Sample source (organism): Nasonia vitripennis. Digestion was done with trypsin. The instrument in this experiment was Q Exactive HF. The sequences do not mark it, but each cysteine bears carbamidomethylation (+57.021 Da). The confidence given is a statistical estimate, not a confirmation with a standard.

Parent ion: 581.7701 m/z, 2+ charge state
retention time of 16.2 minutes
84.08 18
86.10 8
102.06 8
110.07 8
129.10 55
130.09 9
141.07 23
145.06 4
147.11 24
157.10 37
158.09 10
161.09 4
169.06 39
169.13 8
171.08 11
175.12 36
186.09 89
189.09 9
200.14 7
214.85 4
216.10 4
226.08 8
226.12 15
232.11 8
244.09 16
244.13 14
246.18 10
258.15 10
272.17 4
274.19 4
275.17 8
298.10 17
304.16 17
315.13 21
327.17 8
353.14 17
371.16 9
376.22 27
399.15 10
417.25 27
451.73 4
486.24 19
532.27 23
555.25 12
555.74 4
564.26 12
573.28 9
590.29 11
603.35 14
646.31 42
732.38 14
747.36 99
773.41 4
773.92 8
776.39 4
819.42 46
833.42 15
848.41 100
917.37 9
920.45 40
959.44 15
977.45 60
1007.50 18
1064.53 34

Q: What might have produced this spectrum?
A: ANETTNDIER
Assignment confidence: 99%

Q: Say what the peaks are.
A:
m/z 848.41: y7
m/z 747.36: y6
m/z 186.09: b2
m/z 977.45: y8
m/z 646.31: y5
m/z 169.06: b2-NH3
m/z 175.12: y1
m/z 417.25: y3
m/z 532.27: y4
m/z 315.13: b3
m/z 298.10: b3-NH3
m/z 304.16: y2
m/z 244.09: int. NE
m/z 959.44: y8-H2O
m/z 399.15: b4-NH3
m/z 158.09: a2
m/z 86.10: imm. L/I
m/z 226.08: int. NE-H2O
m/z 102.06: imm. E
m/z 216.10: int. TN

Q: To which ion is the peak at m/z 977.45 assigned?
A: Identity of m/z 977.45: y8 - the last 8 residues (ETTNDIER), charge 1+.

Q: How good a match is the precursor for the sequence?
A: Theory gives m/z 581.7704; the error is then -0.5 ppm.